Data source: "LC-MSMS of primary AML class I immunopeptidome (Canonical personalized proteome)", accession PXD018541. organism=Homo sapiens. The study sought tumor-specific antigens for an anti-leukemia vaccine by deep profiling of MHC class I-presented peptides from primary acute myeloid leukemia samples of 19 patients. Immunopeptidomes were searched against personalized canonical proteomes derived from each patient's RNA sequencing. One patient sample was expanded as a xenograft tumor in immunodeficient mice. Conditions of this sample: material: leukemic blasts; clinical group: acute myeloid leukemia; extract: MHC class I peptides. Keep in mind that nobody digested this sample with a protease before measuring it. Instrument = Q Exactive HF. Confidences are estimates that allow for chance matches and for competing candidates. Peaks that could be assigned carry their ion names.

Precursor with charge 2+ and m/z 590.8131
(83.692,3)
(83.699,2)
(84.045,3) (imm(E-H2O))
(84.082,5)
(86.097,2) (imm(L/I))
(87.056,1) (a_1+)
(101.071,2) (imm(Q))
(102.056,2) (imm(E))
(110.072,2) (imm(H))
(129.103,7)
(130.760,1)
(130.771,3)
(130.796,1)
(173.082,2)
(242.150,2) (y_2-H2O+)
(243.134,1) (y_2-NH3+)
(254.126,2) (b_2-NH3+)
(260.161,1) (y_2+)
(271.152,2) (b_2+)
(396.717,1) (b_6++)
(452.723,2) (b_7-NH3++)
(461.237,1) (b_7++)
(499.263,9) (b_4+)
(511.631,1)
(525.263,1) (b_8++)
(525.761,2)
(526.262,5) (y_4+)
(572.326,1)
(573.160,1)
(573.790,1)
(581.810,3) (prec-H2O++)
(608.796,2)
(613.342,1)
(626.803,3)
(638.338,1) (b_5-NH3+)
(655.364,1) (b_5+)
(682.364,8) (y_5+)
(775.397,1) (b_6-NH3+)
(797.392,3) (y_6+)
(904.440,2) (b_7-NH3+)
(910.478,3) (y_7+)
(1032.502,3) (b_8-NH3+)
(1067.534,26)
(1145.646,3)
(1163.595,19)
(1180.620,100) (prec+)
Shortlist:
1) NRLDRHEQI (99%)
PTMs: none
Elemental formula: C48H81N19O16
Calculated mass: 1179.6109 Da
Cleavages seen: 7 of 8
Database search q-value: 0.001
Organism: Homo sapiens
Order not fixed by the main ion series: N1-R2